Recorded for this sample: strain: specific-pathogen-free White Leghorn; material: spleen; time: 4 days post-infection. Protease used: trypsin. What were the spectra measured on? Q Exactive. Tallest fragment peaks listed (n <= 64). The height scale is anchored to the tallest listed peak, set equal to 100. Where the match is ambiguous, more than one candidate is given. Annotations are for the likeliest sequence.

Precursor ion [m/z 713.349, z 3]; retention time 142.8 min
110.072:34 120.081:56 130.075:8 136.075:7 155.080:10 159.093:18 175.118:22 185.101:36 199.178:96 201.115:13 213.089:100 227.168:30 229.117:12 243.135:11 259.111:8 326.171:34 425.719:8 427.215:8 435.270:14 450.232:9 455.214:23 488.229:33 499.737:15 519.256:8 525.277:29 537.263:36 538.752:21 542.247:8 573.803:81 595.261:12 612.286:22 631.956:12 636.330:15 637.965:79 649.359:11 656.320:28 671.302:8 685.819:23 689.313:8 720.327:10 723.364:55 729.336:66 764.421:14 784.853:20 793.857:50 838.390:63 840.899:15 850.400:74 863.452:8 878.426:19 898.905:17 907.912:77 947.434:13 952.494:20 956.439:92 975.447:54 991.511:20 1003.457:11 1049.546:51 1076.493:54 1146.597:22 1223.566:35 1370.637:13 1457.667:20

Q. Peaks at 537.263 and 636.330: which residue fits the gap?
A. Here the gap is 99.067, a match for valine (V) with its residue mass of 99.068.

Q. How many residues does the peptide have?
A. A total of 19 residues.

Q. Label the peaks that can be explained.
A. 175.118: y(1) +R, 450.232: y(4) +TSS, 537.263: y(5) +S, 636.330: y(6) +V, 723.364: y(7) +S, 838.390: y(8) +D, 975.447: y(9) +H, 488.229: y(9)^2+, 1076.493: y(10) +T, 538.752: y(10)^2+, 1223.566: y(11) +F, 612.286: y(11)^2+, 1370.637: y(12) +F, 685.819: y(12)^2+, 1457.667: y(13) +S, 729.336: y(13)^2+, 793.857: y(14)^2+ +E, 850.400: y(15)^2+ +L, 907.912: y(16)^2+ +D, 956.439: y(17)^2+ +P, 637.965: y(17)^3+, 519.256: y(5)-H2O, 720.327: y(13)-H2O^2+, 784.853: y(14)-H2O^2+, 898.905: y(16)-H2O^2+, 947.434: y(17)-H2O^2+, 199.178: a(2), 213.089: int(PD), 229.117: int(DL), 243.135: int(LE), 326.171: int(LPD), 455.214: int(PDLE), 542.247: int(PDLES), 689.313: int(PDLESF), 110.072: H immonium, 120.081: F immonium

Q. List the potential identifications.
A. LLPDLESFFTHDSVSTSSR
P(correct): 0.99